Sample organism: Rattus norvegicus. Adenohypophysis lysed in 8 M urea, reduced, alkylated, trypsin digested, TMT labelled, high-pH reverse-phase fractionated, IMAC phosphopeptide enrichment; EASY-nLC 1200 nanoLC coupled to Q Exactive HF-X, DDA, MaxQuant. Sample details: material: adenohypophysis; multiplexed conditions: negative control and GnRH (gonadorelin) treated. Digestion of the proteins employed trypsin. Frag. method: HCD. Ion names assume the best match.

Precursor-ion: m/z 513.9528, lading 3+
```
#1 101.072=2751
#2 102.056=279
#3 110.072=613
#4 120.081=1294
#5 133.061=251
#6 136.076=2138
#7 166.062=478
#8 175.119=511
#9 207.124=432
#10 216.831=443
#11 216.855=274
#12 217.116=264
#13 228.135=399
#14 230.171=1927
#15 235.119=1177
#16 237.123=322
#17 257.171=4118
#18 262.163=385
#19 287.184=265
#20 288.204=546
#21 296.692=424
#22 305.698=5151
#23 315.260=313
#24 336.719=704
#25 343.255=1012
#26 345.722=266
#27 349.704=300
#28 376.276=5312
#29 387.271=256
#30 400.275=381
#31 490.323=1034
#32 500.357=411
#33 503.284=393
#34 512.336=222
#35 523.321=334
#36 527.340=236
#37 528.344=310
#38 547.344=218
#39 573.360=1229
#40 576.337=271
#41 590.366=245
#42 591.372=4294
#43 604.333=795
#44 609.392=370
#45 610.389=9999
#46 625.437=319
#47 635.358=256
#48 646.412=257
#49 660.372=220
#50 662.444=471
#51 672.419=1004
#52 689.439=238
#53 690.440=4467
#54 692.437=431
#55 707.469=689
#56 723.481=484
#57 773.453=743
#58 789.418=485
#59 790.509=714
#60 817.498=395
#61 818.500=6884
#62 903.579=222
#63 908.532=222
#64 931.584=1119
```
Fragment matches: imm(Y) 136.076 | y1 175.119 | whole tag 230.171 | a1 315.260 | b1 343.255 | y3 387.271 | y4 500.357 | b2 503.284 | a3 576.337 | b3 604.333 | y7 773.453
Call: (+229.16)-LC(+57.02)TYTGDLLVR
Confidence: probable
PTMs: a TMT 6/10/11-plex tag on the N-terminus and carbamidomethylation on C2
Chemical formula: C65[13C]4H115N16[15N]O20S
Share of listed intensity explained: 12%
Cleavages seen: 7 of 10
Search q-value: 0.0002
Taxon: Rattus norvegicus
Residues whose order the peaks leave open: T5-D7, L9-V10
Further peaks fit a co-eluting peptide: (+229.16)-LFTVQIPHK(+229.16), charge 3, m/z 514.33; its peaks: y1 376.276 | b2 490.323 | b3 591.372 | y3 610.389 | b4 690.440 | b5 818.500 | b6 931.584